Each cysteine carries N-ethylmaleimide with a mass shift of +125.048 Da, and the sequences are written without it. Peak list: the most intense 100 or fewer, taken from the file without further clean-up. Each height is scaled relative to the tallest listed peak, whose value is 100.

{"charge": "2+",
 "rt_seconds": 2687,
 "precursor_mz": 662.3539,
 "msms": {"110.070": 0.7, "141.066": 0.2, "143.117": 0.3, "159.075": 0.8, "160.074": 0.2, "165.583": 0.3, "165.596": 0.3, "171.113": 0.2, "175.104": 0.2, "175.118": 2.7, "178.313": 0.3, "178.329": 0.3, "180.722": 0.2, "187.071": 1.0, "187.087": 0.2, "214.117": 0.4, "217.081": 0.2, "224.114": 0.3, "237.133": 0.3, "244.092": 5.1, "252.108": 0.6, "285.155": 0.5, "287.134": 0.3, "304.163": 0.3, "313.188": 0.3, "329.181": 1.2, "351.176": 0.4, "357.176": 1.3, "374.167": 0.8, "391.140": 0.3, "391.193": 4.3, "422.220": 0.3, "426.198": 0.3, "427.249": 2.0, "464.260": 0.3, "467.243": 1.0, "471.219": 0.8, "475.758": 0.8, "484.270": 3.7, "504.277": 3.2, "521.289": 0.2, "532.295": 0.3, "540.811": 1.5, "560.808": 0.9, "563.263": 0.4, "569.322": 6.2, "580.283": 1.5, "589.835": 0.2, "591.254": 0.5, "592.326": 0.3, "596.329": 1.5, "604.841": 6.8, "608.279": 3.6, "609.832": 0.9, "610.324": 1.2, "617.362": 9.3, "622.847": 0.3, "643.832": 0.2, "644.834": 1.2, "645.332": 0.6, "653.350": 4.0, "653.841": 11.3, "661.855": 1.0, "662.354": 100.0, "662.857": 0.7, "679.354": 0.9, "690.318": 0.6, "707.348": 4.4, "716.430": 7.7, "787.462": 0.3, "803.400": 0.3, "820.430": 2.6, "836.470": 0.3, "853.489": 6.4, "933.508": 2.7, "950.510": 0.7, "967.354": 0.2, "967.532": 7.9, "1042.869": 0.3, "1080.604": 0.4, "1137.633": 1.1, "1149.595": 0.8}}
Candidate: DAGLNHVIISER (confidence 99%)
PTMs: none | Molecular formula: C56H94N18O19 | Calculated monoisotopic mass: 1322.6943 Da | Cleavages seen: 11 of 11 | Residues the ladder does not order: none
Explained peaks:
ion	m/z
imm(H)	110.070
internal-GL-CO	143.117
a2	159.075
internal-GL	171.113
y1	175.118
b2	187.071
internal-SE	217.081
internal-NH-CO	224.114
internal-HV	237.133
b3	244.092
internal-NH	252.108
internal-GLN	285.155
y2-NH3	287.134
y2	304.163
a4	329.181
internal-NHV	351.176
b4	357.176
y3-NH3	374.167
y3	391.193
y7^2	427.249
internal-LNHV	464.260
b5	471.219
y8-NH3^2	475.758
y8^2	484.270
y4	504.277
y9-NH3^2	532.295
y9^2	540.811
y10-NH3^2	560.808
y10^2	569.322
a6	580.283
b6-NH3	591.254
y11-NH3^2	596.329
y11^2	604.841
b6	608.279
y5	617.362
prec-H2O^2	653.350
prec-NH3^2	653.841
prec^2	662.354
prec^2 M+1	662.857
a7	679.354
b7-NH3	690.318
b7	707.348
y6	716.430
b8-NH3	803.400
b8	820.430
y7	853.489
b9	933.508
y8-NH3	950.510
y8	967.532
y10	1137.633
b11	1149.595

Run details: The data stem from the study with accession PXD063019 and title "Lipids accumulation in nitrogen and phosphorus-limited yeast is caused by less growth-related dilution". Species listed for the study: Yarrowia lipolytica and Rhodotorula toruloides. Conditions of this sample: strain: IFO0880; material: cells; method: label-free data-dependent acquisition, Orbitrap Fusion Lumos. Proteins were digested with trypsin. MS/MS fragmentation: HCD.